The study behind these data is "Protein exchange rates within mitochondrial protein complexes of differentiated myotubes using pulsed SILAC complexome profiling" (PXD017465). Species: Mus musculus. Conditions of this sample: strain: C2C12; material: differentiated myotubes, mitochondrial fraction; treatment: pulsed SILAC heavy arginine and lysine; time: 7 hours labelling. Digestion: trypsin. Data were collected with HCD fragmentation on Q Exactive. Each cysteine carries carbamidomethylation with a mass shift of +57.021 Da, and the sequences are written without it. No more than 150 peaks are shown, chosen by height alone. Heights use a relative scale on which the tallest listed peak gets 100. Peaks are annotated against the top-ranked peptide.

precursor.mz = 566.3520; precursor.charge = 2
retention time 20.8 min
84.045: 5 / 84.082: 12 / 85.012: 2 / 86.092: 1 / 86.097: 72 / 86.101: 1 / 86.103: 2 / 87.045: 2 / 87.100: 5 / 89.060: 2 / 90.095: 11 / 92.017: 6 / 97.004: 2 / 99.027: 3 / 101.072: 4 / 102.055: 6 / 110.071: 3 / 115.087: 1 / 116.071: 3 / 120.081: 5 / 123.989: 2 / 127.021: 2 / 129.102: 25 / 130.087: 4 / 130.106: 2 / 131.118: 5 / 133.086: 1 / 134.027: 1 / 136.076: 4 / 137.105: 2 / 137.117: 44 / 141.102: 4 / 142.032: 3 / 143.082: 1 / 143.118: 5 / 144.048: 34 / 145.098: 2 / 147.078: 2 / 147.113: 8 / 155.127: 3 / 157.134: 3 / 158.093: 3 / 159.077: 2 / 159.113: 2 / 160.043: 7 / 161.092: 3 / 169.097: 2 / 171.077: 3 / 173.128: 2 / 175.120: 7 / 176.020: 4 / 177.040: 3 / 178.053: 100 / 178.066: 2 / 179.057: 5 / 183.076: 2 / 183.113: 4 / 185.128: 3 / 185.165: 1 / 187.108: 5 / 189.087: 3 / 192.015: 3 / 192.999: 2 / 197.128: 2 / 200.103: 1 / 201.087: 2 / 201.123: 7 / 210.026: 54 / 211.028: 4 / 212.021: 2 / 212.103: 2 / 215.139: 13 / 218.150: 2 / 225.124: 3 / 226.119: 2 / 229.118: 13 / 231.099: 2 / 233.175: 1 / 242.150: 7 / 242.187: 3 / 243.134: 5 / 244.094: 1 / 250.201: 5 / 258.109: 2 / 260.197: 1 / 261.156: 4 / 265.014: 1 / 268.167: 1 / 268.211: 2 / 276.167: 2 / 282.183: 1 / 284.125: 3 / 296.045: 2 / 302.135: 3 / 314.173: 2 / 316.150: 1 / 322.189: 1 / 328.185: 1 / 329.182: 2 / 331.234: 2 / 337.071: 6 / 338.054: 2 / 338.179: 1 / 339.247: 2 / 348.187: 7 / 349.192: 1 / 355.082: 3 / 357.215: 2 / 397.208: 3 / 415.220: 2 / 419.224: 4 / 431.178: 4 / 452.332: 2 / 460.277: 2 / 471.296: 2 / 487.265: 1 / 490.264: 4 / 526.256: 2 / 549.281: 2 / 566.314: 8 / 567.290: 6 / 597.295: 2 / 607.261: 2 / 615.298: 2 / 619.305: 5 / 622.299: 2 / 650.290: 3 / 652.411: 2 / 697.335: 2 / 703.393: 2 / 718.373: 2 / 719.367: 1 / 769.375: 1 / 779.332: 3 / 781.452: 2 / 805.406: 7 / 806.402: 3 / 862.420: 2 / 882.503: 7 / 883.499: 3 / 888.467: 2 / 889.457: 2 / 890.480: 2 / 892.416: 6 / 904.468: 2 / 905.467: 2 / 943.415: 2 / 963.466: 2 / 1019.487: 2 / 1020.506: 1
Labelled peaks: -
Proposed peptide: no peptide assigned
Observed mass: 1130.689 Da